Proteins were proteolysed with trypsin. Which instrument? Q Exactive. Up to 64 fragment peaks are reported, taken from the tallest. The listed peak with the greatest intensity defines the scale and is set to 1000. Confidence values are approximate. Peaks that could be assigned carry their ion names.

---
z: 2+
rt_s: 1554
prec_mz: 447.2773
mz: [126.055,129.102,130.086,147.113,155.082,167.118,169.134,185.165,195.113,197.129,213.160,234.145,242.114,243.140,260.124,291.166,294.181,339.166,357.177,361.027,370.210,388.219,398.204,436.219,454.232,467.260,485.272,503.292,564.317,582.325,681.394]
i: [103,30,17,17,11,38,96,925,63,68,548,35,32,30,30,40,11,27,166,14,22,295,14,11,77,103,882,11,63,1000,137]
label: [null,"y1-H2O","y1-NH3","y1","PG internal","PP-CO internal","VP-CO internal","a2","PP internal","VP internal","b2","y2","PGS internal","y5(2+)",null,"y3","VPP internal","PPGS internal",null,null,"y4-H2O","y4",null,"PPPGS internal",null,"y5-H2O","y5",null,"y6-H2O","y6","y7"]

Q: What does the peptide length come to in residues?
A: Peptide length = 9 residues.

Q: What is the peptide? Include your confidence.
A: VIVPPPGSK [very high, 99%]